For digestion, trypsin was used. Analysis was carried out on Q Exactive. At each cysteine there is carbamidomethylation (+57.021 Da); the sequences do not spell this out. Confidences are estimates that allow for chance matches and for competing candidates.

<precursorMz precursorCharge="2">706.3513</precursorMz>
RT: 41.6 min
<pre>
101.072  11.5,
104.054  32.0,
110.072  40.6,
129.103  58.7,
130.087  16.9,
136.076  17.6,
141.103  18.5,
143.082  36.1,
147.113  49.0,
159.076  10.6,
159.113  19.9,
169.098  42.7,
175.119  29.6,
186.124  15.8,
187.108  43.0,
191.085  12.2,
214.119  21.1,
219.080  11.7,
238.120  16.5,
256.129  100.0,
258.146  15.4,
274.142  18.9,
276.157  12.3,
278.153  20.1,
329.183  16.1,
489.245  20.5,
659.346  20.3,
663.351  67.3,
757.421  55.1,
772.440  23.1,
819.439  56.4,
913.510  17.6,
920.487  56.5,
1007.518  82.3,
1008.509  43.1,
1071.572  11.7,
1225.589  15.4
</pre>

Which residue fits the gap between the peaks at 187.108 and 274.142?
Delta = 87.034; match: serine (S) (residue mass 87.032).

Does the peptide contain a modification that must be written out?
No, none.

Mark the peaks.
y1 +K at 147.113, y2 +M at 278.153, y6 at 663.351, y8 +GV at 819.439, y9 +T at 920.487, y10 +S at 1007.518, y12 +SM at 1225.589, b2 +VS at 187.108, b3 +S at 274.142, y1-18 at 129.103, y1-17 at 130.087, b2-18 at 169.098, b3-18 at 256.129, a2 at 159.113, internal TG at 159.076, internal SM-28 at 191.085, internal SM at 219.080, internal TGV at 258.146, imm Q at 101.072, imm M at 104.054

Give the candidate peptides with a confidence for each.
VSSMSTGVSGQIMK, very high

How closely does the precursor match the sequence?
Calc. m/z 706.3496, error +2.4 ppm.

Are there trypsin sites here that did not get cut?
There are none.